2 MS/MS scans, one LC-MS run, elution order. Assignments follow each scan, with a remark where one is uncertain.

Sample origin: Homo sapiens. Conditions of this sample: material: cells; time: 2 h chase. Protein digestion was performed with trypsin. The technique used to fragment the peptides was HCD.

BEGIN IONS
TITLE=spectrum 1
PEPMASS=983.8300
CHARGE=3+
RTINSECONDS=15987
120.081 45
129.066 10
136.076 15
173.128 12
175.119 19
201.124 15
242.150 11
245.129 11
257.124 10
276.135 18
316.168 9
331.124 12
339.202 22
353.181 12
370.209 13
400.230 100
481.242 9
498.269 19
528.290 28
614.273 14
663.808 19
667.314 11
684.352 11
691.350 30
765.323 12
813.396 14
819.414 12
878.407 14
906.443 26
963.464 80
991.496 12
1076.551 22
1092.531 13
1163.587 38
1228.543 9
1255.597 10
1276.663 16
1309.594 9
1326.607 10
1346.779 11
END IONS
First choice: QQIQWENN(+0.98)GQVFSLLSLGSQYQPQR
ID confidence: fair
Could also be: QQIQWEN(+0.98)NGQVFSLLSLGSQYQPQR [speculative]
Interpreted peaks, assuming the first: 175.119 y1, 400.230 y3, 528.290 y4, 691.350 y5, 819.414 y6, 906.443 y7, 963.464 y8, 1076.551 y9, 1163.587 y10, 1276.663 y11, 257.124 b2, 370.209 b3, 498.269 b4, 684.352 b5, 813.396 b6, 1326.607 b11, 353.181 b3-NH3, 481.242 b4-NH3, 667.314 b5-NH3, 1309.594 b11-NH3, 173.128 int. SL-CO, 201.124 int. SL, 242.150 int. QI, 120.081 F immonium, 136.076 Y immonium

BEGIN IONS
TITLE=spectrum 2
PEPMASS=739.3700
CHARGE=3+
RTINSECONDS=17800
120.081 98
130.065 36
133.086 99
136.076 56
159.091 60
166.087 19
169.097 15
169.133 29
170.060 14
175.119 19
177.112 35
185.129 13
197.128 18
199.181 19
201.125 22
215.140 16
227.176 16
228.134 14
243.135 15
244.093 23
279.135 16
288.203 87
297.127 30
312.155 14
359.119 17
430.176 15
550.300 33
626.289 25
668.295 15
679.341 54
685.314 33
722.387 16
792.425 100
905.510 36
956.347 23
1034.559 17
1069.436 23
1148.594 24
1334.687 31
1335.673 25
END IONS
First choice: VDNELN(+0.98)PVWNEILEFDLR
ID confidence: speculative
Could also be: VDN(+0.98)ELNPVWNEILEFDLR [speculative]; VDNELNPVWNEILEFDLR isolated at M+1 [speculative]; VDNELNPVWN(+0.98)EILEFDLR [speculative]
Interpreted peaks, assuming the first: 175.119 y1, 288.203 y2, 550.300 y4, 679.341 y5, 792.425 y6, 905.510 y7, 1034.559 y8, 1148.594 y9, 668.295 b6-H2O, 169.133 int. PV-CO, 197.128 int. PV, 199.181 int. IL-CO, 215.140 int. EL-CO, 227.176 int. IL, 243.135 int. EL, 244.093 int. NE, 312.155 int. N(+0.98)PV, 359.119 int. DNE, 626.289 int. PVWNE, 120.081 F immonium, 159.091 W immonium